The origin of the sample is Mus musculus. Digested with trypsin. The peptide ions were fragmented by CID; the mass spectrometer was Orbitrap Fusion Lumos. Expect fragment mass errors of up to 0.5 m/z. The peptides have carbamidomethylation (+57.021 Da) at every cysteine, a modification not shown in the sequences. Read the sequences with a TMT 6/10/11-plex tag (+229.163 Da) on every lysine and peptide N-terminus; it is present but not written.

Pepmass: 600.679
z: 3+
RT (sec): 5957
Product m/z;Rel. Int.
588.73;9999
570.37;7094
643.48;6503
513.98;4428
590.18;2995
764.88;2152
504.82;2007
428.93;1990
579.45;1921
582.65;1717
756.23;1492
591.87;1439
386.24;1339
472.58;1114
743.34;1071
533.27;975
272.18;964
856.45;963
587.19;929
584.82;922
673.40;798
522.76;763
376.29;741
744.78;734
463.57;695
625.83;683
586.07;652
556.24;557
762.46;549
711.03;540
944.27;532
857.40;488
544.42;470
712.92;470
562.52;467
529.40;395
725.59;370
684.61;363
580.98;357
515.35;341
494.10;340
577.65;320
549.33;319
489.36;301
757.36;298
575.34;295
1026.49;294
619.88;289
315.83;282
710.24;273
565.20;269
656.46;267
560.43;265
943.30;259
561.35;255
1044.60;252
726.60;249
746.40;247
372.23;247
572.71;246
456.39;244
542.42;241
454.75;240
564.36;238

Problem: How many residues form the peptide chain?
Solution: Residues: 14.

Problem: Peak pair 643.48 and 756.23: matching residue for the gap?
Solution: The gap amounts to 112.75; the matching residue is leucine or isoleucine (L/I) at residue mass 113.08.

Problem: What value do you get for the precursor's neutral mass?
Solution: In daltons, 1799.015, from (m/z − 1.00728) × 3.

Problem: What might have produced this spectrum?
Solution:
1. FGVPLLSTLEQNPR (confidence 99%)

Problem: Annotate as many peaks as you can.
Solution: 272.18 = y2, 386.24 = y3, 428.93 = b6++ or y7++, 472.58 = y8++ or b7++, 513.98 = y4 or b8-H2O++, 529.40 = y9++, 533.27 = b3, 570.37 = b9-H2O++, 579.45 = b9++, 643.48 = y5, 743.34 = b5, 756.23 = y6, 757.36 = y6 isotope, 764.88 = b12++, 856.45 = b6, 944.27 = y8, 1044.60 = b8

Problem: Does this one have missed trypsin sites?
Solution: Missed cleavages: none.

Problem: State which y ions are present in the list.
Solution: y2, y3, y5, y6, y8 and y9.

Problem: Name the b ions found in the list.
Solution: b3, b5, b6, b8, b9 and b12.

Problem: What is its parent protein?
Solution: Tenascin XB (Tnxb, A0A5F8MPH8), residues 3801 to 3814; it is shared, with other genes numbering 1.